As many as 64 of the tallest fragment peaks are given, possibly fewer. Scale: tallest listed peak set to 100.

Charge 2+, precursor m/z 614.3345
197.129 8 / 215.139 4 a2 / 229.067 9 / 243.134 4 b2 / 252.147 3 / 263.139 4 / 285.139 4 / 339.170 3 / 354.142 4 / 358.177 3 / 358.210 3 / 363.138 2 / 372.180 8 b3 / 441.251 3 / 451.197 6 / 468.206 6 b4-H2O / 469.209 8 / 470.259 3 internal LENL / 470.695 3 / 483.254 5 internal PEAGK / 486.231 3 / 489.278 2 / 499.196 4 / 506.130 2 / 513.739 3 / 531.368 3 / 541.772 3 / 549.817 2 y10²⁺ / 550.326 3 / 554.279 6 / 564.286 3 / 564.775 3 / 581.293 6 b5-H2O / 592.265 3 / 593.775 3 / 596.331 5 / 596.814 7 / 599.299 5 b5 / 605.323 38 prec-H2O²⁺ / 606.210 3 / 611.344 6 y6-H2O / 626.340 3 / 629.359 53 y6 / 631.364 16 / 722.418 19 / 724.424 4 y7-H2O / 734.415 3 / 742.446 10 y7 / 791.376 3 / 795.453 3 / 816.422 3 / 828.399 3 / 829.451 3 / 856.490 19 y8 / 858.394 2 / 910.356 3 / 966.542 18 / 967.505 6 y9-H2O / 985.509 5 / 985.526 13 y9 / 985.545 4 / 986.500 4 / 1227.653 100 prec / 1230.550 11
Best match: ELENLPEAGKK
How sure: high
Next best: none
Mods: none; Chemical formula: C53H90N14O19; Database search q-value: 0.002; Source protein: DUF177 domain-containing protein (Amuc_0267, B2UMG1); Taxon: Akkermansia muciniphila; Specificity: one end was not made by the enzyme

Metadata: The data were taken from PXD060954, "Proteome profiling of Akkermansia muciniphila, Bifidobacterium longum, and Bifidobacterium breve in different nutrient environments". Taxon: Akkermansia muciniphila ATCC BAA-835. Sample details: strain: ATCC BAA-835; treatment: monoculture; medium: BHI base medium; material: cell pellet; time: 24 h. The sample was digested using trypsin. These spectra were measured on timsTOF Pro.